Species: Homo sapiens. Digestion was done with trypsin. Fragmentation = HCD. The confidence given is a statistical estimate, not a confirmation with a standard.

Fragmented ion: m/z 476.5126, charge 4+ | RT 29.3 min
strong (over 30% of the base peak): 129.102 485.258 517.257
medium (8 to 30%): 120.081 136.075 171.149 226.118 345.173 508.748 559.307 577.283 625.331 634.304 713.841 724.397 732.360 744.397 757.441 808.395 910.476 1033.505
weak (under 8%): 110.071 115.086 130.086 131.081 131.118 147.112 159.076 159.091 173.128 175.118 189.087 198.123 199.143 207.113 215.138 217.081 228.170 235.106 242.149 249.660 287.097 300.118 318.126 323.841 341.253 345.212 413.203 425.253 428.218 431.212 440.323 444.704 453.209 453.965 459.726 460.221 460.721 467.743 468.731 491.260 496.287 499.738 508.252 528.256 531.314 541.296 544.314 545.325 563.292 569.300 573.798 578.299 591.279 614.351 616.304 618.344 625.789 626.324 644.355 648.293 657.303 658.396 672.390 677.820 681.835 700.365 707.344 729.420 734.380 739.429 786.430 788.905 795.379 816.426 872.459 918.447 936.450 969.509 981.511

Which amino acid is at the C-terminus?
Residue: lysine (K).

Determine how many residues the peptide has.
16 residues long.

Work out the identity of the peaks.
{"147.11": "y1 +K", "707.34": "y5", "808.40": "y6 +T", "936.45": "y7 +Q", "468.73": "y7^2", "1033.51": "y8 +P", "517.26": "y8^2", "345.17": "y8^3", "573.80": "y9^2 +I", "681.84": "y11^2 +SE", "732.36": "y12^2 +T", "788.91": "y13^2 +I", "199.14": "b2 +VV", "440.32": "b4 +KI", "757.44": "b7 +TSE", "129.10": "y1-H2O", "130.09": "y1-NH3", "744.40": "y6-CH4SO", "872.46": "y7-CH4SO", "918.45": "y7-H2O", "459.73": "y7-H2O^2", "460.22": "y7-NH3^2", "969.51": "y8-CH4SO", "485.26": "y8-CH4SO^2", "508.25": "y8-H2O^2", "508.75": "y8-NH3^2", "739.43": "b7-H2O", "171.15": "a2", "300.12": "int(TSE-H2O)", "318.13": "int(TSE)", "341.25": "int(VKI)", "431.21": "int(ITSE)", "460.72": "y7-NH3^2+i"}

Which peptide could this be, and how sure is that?
1) VVKITSEIPQTERM[Oxidation]QK [almost certain, 99%]